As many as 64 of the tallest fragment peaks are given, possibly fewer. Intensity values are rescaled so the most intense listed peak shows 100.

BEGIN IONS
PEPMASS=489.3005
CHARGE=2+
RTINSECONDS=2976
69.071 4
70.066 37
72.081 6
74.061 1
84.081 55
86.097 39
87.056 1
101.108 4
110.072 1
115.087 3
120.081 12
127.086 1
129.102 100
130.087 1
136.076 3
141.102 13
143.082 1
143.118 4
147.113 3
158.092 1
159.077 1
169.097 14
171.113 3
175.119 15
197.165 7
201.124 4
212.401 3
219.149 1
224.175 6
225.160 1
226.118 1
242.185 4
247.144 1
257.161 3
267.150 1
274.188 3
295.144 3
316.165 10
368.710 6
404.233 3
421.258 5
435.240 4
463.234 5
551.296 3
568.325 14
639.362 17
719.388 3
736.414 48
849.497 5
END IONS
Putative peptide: KLPAFFVR (high, 99%)
Precursor error: +0.6 ppm
Cleavages seen: 7 of 7
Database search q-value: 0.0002
Peaks accounted for:
  175.119 y1
  274.188 y2
  421.258 y3
  568.325 y4
  639.362 y5
  736.414 y6
  368.710 y6^2
  849.497 y7
  242.185 b2
  158.092 y1-NH3
  257.161 y2-NH3
  404.233 y3-NH3
  551.296 y4-NH3
  719.388 y6-NH3
  224.175 b2-H2O
  225.160 b2-NH3
  101.108 a1
  141.102 int(PA-CO)
  169.097 int(PA)
  219.149 int(FV-CO)
  247.144 int(FV)
  267.150 int(FF-CO)
  295.144 int(FF)
  316.165 int(PAF)
  463.234 int(PAFF)
  70.066 immonium P
  72.081 immonium V
  84.081 immonium K-NH3
  86.097 immonium L/I
  120.081 immonium F

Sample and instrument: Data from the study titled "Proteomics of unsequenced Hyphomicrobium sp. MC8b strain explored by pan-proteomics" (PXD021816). The sample derives from Hyphomicrobium sp. MC8b. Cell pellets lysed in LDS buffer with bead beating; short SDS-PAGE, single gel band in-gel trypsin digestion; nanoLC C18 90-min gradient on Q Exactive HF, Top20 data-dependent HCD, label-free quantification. Sample details: strain: MC8b; material: cells; medium: mineral minimal medium; time: exponential phase; genome: PRJEB40967. Peptides were generated by digestion with trypsin. Acquired on Q Exactive HF.